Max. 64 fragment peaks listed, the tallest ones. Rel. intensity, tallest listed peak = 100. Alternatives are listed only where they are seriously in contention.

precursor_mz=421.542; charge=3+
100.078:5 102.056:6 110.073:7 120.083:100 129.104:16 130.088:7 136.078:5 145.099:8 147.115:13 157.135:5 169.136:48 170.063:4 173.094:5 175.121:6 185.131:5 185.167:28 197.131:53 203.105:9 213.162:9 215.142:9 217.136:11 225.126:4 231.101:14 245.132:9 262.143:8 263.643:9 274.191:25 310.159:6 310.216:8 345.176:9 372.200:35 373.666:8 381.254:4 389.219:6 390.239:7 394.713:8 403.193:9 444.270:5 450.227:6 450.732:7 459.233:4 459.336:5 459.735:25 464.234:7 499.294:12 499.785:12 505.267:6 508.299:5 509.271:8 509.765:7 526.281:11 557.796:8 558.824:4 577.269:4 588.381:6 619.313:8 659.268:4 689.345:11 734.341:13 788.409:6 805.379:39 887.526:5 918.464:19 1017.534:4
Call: TNVHEAFSAMR
Certainty: 50%
Other candidates: TIPTDDPEVM[+15.9949]K at M+1, 5%; other, 45%
Neutral mass: 1261.604 Da
Annotation, assuming the first: E immonium = 102.06, H immonium = 110.07, F immonium = 120.08, y1 = 175.12, y4 = 464.23

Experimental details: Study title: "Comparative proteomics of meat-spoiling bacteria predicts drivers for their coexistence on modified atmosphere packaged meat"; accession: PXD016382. The sample: material: bacterial cells; medium: meat simulation medium; time: exponential growth phase. Digestion enzyme: trypsin. The spectra come from Q Exactive HF-X, and fragmentation was by HCD.